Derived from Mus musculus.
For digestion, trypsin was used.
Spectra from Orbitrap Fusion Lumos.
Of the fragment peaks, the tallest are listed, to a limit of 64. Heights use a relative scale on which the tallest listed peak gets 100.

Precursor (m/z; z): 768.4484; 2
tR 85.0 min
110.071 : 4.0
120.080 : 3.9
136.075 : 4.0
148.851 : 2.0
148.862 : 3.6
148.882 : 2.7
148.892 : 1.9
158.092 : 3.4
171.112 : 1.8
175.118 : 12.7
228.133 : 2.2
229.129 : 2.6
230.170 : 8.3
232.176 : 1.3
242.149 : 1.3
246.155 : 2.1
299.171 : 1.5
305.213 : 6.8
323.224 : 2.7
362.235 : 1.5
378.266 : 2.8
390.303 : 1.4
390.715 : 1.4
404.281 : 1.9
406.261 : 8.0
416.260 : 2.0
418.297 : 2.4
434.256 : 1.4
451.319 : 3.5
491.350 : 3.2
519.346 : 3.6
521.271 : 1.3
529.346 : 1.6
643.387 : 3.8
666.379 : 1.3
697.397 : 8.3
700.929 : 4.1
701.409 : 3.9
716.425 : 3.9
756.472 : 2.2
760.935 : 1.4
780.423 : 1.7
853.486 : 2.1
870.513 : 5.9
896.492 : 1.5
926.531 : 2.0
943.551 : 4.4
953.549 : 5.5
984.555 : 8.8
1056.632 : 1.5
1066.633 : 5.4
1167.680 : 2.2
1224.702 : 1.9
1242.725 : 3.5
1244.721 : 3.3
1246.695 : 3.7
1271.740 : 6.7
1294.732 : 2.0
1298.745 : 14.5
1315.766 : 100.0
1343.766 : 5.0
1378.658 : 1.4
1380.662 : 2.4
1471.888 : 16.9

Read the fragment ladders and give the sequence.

The neutral mass of the precursor (m/z 768.4484, 2+) is 1534.882 Da.

y series (read from the C-terminus; start 19.018, water plus a proton):
y1 175.118: +156.100 = R
y2 246.155: +71.037 = A
y4 416.260: +170.105 = a gap consistent with A + V, or G + L/I
y5 529.346: +113.086 = L/I
y? 643.387: +114.041 = a gap consistent with N, or G + G
y? 756.472: +113.085 = L/I
y? 870.513: +114.041 = N
Step from the last y ion to MH+: 665.38 = an unresolved gap

b series, read from the N-terminus, starting from a proton (1.007):
b1 406.261: +405.254 = T with the terminal +304.21
b2 519.346: +113.085 = L/I
b3 666.379: +147.033 = M(+15.99)
b4 780.423: +114.044 = N

So far the sequence reads [+304.2071]-TLM[+15.9949]NL(114.041 Da)L(170.105 Da)AR, with masses in place of the unread parts. I and L are not distinguished.

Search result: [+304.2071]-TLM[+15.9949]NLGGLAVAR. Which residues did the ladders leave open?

The gap of 114.041 is GG, calculated 114.043.
The gap of 170.105 is AV, calculated 170.106.
Total: 1534.883 Da calculated, 1534.882 Da from the precursor.

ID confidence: 99%
Fragment annotation: 158.09 y1-NH3 | 175.12 y1 | 229.13 y2-NH3 | 246.16 y2 | 305.21 cleaved tag | 378.27 a1 | 406.26 b1 | 416.26 y4 | 491.35 a2 | 519.35 b2 | 529.35 y5 | 643.39 y7 | 666.38 b3 | 716.43 b4-CH4SO | 756.47 y8 | 780.42 b4 | 853.49 y9-NH3 | 870.51 y9 | 943.55 b7-CH4SO | 953.55 y10-CH4SO | 1056.63 b8-CH4SO | 1066.63 y11-CH4SO | 1343.77 b11-H2O